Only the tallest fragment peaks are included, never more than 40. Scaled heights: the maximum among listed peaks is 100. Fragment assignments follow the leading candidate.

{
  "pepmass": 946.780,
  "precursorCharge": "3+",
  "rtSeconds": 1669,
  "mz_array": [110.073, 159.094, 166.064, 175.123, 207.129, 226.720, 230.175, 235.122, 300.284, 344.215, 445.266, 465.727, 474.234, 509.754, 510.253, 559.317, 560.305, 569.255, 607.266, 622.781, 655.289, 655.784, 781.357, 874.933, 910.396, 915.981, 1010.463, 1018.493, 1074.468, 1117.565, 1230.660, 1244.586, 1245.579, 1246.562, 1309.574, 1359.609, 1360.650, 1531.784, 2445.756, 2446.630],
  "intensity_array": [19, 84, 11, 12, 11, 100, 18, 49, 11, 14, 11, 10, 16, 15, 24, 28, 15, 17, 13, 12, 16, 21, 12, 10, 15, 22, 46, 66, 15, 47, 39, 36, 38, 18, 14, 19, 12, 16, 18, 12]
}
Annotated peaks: y1 (175.123), y4 (569.255), y8 (1074.468), b1 (344.215), b2 (445.266), b3 (559.317), b7 (1018.493), b8 (1117.565), b9 (1230.660), y8-64 (1010.463), H immonium (110.073), W immonium (159.094), tag ion (230.175)
Ranking:
#1 (tmt)-NTNWSDAVLWNPHTQM(ox)EAC(cam)YR [90%]
Mods: a TMT 6/10/11-plex tag on the N-terminus, oxidation on M16 and carbamidomethylation on C19; Share of listed intensity explained: 42%; Cleavages seen: 9 of 20; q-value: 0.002; Measured neutral mass: 2837.318 Da; Order not fixed by the main ion series: W4-A7, W10-H13, T14-E17, A18-Y20

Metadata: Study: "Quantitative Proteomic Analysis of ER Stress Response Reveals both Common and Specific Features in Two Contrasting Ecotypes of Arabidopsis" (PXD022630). Sample species: Arabidopsis thaliana. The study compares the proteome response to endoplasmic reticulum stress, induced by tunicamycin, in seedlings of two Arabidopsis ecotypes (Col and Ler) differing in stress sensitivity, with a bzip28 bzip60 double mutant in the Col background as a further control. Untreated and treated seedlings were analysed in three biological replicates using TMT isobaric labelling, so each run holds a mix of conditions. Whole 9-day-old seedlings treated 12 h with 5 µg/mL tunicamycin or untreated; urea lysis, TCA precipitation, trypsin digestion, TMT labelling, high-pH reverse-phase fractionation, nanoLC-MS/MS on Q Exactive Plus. Recorded for this sample: material: whole seedlings. Protease: trypsin. Fragmentation mode: HCD.